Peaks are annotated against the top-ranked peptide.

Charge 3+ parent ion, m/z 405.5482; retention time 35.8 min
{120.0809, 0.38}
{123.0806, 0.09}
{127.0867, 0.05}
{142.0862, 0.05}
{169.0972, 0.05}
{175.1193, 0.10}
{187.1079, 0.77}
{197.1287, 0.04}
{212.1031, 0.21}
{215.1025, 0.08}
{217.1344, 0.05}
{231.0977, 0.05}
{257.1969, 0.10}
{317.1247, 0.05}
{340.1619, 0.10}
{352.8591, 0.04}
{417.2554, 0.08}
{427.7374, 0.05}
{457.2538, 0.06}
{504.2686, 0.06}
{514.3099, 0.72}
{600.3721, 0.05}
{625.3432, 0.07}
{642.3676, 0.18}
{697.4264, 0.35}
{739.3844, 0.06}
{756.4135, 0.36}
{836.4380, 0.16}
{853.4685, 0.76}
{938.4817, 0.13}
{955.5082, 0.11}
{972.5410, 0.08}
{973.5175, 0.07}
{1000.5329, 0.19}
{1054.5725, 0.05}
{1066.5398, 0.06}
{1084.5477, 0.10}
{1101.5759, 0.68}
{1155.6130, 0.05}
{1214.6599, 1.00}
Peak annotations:
immonium F	120.08
y1+	175.12
a2+	187.11
internal PN	212.10
b2+	215.10
internal PNQ	340.16
y4+	417.26
y5+	514.31
y6-NH3+	625.34
y6+	642.37
y7-NH3+	739.38
y7+	756.41
y8-NH3+	836.44
y8+	853.47
y9+	1000.53
Best candidate: DVFPNQPGGKR
Certainty: 99%
Other possibilities: none found
Modifications: none; Elemental formula: C53H83N17O16; Theoretical neutral mass: 1213.6204 Da; Mass error: +2.0 ppm; Explained intensity: 55%; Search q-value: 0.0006; Protein match: Derlin-3 (DERL3, Q96Q80); Location: 187-197; Neutral mass: 1213.623 Da; Order not shown by the fragments: D1-V2, G8-K10

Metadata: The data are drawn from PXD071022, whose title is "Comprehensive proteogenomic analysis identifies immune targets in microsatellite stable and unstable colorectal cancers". The sample originates from Homo sapiens. The sample: material: primary tumor tissue (colon); clinical group: colorectal adenocarcinoma; extract: HLA class I peptides (W6/32 immunoprecipitation). The peptides under study were measured in the absence of a protease digestion step. Mass spectrometer used: Orbitrap Ascend.